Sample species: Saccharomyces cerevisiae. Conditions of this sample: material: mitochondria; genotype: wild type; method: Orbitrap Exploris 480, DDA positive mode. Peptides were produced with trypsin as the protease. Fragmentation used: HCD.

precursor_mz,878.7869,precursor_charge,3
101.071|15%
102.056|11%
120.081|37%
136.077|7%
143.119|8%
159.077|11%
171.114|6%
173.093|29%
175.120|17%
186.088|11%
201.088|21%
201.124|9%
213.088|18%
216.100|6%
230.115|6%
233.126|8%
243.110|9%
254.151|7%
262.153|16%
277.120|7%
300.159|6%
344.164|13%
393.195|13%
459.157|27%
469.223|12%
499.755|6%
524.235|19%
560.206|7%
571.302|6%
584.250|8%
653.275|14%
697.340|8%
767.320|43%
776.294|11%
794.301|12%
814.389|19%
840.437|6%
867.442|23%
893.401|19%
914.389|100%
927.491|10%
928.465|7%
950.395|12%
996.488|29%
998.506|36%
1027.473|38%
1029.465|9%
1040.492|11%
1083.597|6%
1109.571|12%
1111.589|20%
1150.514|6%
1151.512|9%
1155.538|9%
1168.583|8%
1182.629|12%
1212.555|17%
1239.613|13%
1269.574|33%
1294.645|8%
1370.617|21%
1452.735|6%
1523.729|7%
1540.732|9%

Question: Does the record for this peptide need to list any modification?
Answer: None to report.

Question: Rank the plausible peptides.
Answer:
1. RLWDQDIAIAGTGQIEGLLDYMR - secure

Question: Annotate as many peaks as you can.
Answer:
| m/z | ion |
|---|---|
| 998.506 | b8 |
| 996.488 | y8 |
| 867.442 | y7 |
| 1111.589 | b9 |
| 814.389 | b6 |
| 175.120 | y1 |
| 101.071 | immonium Q |
| 1239.613 | y22^2 |
| 1182.629 | b10 |
| 469.223 | y3 |
| 1109.571 | y9 |
| 102.056 | immonium E |
| 697.340 | y5 |
| 1294.645 | y11 |
| 584.250 | y4 |
| 136.077 | immonium Y |
| 1523.729 | y14 |
| 499.755 | b8^2 |
| 230.115 | internal AGT |
| 216.100 | internal GTG |
| 571.302 | b4 |
| 1083.597 | a9 |
| 300.159 | internal DIA |
| 1452.735 | y13 |

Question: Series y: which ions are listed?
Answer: y1, y3, y4, y5, y7, y8, y9, y11, y13, y14 and y22.